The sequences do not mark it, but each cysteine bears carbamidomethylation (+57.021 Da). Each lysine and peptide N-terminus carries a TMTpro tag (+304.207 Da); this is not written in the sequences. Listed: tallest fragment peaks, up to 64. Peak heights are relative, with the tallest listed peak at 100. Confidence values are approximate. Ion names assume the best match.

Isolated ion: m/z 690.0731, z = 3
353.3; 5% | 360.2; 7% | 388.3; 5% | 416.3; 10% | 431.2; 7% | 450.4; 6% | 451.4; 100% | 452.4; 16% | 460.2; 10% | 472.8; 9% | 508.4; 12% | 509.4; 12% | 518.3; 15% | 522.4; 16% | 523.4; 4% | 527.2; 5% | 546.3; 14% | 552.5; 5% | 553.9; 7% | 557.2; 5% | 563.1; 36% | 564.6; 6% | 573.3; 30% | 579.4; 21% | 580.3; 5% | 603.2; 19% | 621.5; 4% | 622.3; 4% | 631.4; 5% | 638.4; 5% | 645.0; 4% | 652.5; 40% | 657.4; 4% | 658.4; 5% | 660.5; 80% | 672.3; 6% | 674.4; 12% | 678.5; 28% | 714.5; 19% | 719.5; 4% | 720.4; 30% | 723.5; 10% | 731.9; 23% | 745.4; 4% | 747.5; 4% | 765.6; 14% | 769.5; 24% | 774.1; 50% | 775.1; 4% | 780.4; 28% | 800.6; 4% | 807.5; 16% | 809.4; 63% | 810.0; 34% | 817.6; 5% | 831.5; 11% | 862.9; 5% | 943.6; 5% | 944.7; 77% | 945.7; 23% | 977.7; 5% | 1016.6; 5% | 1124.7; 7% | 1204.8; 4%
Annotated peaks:
416.3 b5^2
451.4 y1
452.4 y1 13C
472.8 b6^2
522.4 y2
523.4 y2 13C
553.9 y8-18^2
563.1 y8^2
579.4 y3
580.3 y3 13C
603.2 b8^2
652.5 b9^2
745.4 b11^2
747.5 y5-18
774.1 b12^2
809.4 b13^2
831.5 b5
944.7 b6
945.7 b6 13C
1124.7 y8
1204.8 b8
Top candidate: LGENIIPYVADGAK
ID confidence: very high
Mods: only the fixed ones; Monoisotopic mass: 2067.1861 Da; Mass error: +5.5 ppm; Matched intensity: 50%; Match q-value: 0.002; From protein: tRNA (32-2'-O)-methyltransferase regulator THADA (THADA, Q6YHU6); Location: 1223-1236; Taxon: Homo sapiens; Observed mass: 2067.197 Da; Order not fixed by the main ion series: L1-I5, P7-Y8, A10-D11

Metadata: The sample under study is from Homo sapiens. Human cancer cells treated with alkynylated stereoprobes; labelled proteins enriched and analysed by multiplexed chemoproteomic LC-MS/MS on Orbitrap Fusion/Eclipse. Protease: trypsin. Precursors were fragmented using CID. Fragment tolerance: 0.5 m/z.